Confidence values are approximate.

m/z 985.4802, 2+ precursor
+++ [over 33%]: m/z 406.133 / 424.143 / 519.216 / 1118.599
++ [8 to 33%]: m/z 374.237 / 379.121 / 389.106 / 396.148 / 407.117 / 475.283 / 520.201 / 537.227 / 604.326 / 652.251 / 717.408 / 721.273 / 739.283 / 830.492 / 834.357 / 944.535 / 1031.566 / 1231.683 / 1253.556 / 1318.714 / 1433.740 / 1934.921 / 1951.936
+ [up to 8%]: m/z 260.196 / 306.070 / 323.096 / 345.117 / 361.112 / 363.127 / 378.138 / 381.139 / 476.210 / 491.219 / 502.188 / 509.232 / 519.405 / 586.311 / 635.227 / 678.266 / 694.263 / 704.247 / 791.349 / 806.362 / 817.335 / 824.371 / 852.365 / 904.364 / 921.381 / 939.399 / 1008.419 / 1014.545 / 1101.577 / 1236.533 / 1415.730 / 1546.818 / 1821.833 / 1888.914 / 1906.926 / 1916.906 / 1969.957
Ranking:
1. NGETLDSISSNLLETNLK, carrying a sodium ion in place of a proton (+21.982 Da) at an undetermined site - highly likely
Protein match: Laccase BP76 (A0A0S3AND7); Neutral mass: 1968.946 Da
Interpreted peaks:
260.20,y2
374.24,y3
475.28,y4
604.33,y5
717.41,y6
830.49,y7
944.54,y8
1031.57,y9
1118.60,y10
1231.68,y11
1318.71,y12
1433.74,y13
1546.82,y14
323.10,b3
424.14,b4
537.23,b5
652.25,b6
739.28,b7
852.37,b8
939.40,b9
1253.56,b12
586.31,y5-H2O
1014.55,y9-NH3
1101.58,y10-NH3
1415.73,y13-H2O
306.07,b3-NH3
406.13,b4-H2O
407.12,b4-NH3
519.22,b5-H2O
520.20,b5-NH3
635.23,b6-NH3
721.27,b7-H2O
834.36,b8-H2O
921.38,b9-H2O
1008.42,b10-H2O
1236.53,b12-NH3
396.15,a4
509.23,a5
824.37,a8
1969.96,precursor

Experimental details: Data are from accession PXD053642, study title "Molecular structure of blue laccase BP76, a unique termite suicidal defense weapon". Source species: Neocapritermes taracua. The sample: material: purified blue laccase BP76 protein; extract: LysC and trypsin digest. enzyme=trypsin. MS used: timsTOF SCP.